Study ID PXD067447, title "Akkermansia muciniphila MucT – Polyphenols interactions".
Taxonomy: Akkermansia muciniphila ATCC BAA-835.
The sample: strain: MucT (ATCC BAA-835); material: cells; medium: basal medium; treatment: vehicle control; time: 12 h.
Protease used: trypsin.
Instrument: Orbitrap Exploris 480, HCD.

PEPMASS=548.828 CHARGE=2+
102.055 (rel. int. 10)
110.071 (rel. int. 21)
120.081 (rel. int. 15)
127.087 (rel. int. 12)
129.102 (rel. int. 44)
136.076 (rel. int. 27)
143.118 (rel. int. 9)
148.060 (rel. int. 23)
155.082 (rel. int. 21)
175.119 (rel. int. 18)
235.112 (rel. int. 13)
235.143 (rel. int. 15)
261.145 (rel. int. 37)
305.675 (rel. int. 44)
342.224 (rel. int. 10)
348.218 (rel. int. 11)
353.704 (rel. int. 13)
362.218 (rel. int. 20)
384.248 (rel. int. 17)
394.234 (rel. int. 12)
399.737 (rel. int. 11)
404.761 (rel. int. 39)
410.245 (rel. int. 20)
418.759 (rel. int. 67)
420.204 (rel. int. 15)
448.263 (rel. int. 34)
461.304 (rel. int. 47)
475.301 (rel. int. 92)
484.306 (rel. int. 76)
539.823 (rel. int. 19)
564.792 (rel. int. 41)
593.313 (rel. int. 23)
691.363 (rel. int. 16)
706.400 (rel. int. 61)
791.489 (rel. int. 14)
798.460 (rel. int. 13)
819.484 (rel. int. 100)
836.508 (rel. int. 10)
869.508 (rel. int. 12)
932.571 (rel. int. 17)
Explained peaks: 148.060 (y1 +E), 261.145 (y2 +L), 869.508 (y7), 384.248 (b3 +ARR), 305.675 (b5(2+) +PE), 362.218 (b6(2+) +L), 836.508 (b7 +L), 418.759 (b7(2+)), 475.301 (b8(2+) +L), 593.313 (b5-NH3), 706.400 (b6-NH3), 353.704 (b6-NH3(2+)), 819.484 (b7-NH3), 410.245 (b7-NH3(2+)), 932.571 (b8-NH3), 539.823 (precursor-H2O(2+)), 102.055 (imm(E))
Sequences that fit:
1) ARRPELLLE, probability 0.99
Modified residues: none | Calculated monoisotopic mass: 1095.6400 Da | Backbone bonds with an ion: 6 of 8 | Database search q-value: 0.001 | Species: Akkermansia muciniphila